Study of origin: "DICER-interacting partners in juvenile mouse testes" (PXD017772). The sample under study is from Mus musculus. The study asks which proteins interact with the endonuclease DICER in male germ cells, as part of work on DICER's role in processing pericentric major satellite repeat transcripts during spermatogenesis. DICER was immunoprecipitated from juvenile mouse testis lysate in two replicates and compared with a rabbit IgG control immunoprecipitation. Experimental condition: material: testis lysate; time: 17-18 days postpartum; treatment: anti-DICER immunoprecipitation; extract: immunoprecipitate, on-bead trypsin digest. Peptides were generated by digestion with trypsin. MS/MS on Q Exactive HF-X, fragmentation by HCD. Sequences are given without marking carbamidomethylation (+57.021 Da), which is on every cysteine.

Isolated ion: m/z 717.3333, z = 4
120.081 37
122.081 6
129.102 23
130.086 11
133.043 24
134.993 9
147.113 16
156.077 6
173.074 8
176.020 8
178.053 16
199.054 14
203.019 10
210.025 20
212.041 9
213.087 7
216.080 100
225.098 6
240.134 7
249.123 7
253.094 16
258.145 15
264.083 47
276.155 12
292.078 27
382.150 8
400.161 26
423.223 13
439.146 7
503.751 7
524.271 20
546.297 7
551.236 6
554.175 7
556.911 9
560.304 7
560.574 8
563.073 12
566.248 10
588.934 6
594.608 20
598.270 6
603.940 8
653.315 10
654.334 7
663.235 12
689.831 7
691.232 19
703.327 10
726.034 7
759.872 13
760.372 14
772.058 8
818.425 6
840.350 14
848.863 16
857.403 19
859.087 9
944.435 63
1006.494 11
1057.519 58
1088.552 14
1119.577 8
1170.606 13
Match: CMFDHPDAEKTLNHLISGFETFEK
Confidence: almost certain
Modified residues: only the fixed ones; Monoisotopic mass: 2865.3102 Da; Precursor mass error: -2.1 ppm; Matched intensity: 61%; Bonds covered: 15 of 23; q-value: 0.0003; Source protein: Endoribonuclease Dicer (Dicer1, Q8R418); Species: Mus musculus; Order taken from the database: C1-M2, P6-K10, T11-N13, G18-F19
Matched peaks: 120.081 imm(F), 129.102 y1-H2O, 130.086 y1-NH3, 133.043 a1, 147.113 y1, 213.087 PD internal, 225.098 DH-CO internal, 249.123 TF internal, 253.094 DH internal, 258.145 y2-H2O, 264.083 a2, 276.155 y2, 292.078 b2, 400.161 FDH internal, 423.223 y3, 439.146 b3, 524.271 y4, 554.175 b4, 566.248 b14³⁺, 603.940 b15³⁺, 653.315 y5, 654.334 y11²⁺, 663.235 a5, 691.232 b5, 726.034 y19³⁺, 818.425 y14²⁺, 840.350 b14-NH3²⁺, 848.863 b14²⁺, 857.403 y7, 859.087 y22³⁺, 944.435 y8, 1057.519 y9, 1088.552 y19²⁺, 1170.606 y10